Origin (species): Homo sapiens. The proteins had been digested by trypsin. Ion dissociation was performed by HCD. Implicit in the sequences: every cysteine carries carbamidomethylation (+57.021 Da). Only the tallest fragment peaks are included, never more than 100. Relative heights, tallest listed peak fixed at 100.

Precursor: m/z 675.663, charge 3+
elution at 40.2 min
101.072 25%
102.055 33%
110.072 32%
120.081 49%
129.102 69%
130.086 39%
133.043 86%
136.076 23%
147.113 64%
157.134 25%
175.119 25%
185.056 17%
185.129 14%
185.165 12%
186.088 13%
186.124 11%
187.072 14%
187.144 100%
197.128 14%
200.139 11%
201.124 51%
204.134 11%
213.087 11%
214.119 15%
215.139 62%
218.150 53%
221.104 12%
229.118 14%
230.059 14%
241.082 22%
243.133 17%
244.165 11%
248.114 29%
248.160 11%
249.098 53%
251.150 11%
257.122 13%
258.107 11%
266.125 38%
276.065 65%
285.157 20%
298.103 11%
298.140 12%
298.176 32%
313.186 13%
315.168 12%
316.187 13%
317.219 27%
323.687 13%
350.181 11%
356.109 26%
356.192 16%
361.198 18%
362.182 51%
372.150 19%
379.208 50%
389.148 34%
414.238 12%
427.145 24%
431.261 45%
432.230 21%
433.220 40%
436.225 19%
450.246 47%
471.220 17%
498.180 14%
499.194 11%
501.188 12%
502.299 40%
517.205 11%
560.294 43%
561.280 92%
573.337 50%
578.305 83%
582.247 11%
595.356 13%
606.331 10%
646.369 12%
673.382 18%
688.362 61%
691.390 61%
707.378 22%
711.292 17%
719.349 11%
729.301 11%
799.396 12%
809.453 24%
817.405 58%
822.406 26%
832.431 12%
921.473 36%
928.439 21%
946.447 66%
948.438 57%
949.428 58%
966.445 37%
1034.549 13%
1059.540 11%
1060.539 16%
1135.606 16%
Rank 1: QHLAQLCDIEEDAANVAK 0.99
Mods: only the fixed ones
Calculated monoisotopic mass: 2023.9633 Da
Share of listed intensity explained: 71%
Backbone bonds with an ion: 15 of 17
Fragment assignments:
b5-17	561.28
immonium C(cam)	133.04
b5	578.31
y1-18	129.10
y9	946.45
int. CD	276.07
y1	147.11
int. IE-28	215.14
y7	688.36
b6	691.39
y8	817.41
b8-17	949.43
b8-18	948.44
b2-17	249.10
y2	218.15
b3-17	362.18
y2-17	201.12
b3	379.21
y6	573.34
b4	450.25
y4	431.26
b5-18	560.29
b4-17	433.22
y5	502.30
y1-17	130.09
b2	266.13
b8	966.45
int. LCD	389.15
immonium E	102.06
immonium H	110.07
b2-18	248.11
y3	317.22
int. LA-28	157.13
a1	101.07
y9-18	928.44
int. ANV	285.16
int. DAAN	372.15
b6-18	673.38
b3-18	361.20
int. IE	243.13
int. AANV	356.19
int. NV	214.12
int. DI	229.12
int. DA	187.07
int. LA	185.13
int. AN	186.09
int. LAQ	313.19
y4-17	414.24
y8-18	799.40
int. NV-28	186.12
int. QLCD	517.21
int. HL	251.15
int. DAA	258.11
y2-18	200.14
y10	1059.54